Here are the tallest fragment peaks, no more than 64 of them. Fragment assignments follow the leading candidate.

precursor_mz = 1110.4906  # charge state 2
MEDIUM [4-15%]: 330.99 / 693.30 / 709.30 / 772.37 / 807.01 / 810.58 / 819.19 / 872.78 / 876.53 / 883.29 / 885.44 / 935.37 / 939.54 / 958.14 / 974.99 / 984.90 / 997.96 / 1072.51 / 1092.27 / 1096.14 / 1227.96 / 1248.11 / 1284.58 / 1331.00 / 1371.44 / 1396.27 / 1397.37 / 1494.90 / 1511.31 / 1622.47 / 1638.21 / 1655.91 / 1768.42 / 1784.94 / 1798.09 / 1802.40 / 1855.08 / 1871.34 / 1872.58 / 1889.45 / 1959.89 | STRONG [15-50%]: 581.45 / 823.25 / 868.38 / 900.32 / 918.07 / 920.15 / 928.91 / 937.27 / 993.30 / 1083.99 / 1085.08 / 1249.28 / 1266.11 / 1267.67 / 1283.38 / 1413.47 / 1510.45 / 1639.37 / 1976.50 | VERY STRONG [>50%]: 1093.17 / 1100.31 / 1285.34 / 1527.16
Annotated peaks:
| m/z | ion |
|---|---|
| 330.99 | y3 |
| 709.30 | y6 |
| 823.25 | y7 |
| 937.27 | y8 |
| 1100.31 | y9 |
| 1285.34 | y11 |
| 1413.47 | y12 |
| 885.44 | y15(2+) |
| 928.91 | y16(2+) |
| 993.30 | y17(2+) |
| 693.30 | b6 |
| 807.01 | b7 |
| 935.37 | b8 |
| 1283.38 | b11 |
| 1639.37 | b14 |
| 1802.40 | b15 |
| 1889.45 | b16 |
| 1976.50 | b17 |
| 1510.45 | y13-NH3 |
| 918.07 | b8-NH3 |
| 1622.47 | b14-NH3 |
| 1872.58 | b16-NH3 |
| 1092.27 | a10 |
| 920.15 | y8-NH3 or y16-H2O(2+) |
| 1284.58 | b11 13C |
Likeliest peptide: SFESNQNQGQYNNQYSSPK [near certain, 99%]
PTMs: none
Elemental formula: C93H134N28O36
Error: +6.8 ppm
Species: Trichococcus patagoniensis
Observed mass: 2218.967 Da
Stretches of unproven order: S1-F2, N5-Q6, G9-Q10, P18-K19

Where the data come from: This sample is of Trichococcus patagoniensis origin. Cells lysed by French press; 40 µg protein run briefly on SDS gel, Coomassie stained, reduced and carbamidomethylated, cut into 4 slices, in-gel trypsin digestion; nanoLC–LTQ-Orbitrap XL MS/MS. Experimental condition: strain: DSM 18806T; material: cells; treatment: growth at 30 °C; extract: French press lysate, in-gel tryptic digest; fraction: gel slice d. Proteins were cut into peptides with trypsin. How were the ions fragmented? By CID. Low-resolution MS/MS; allow 0.5 m/z on fragment masses.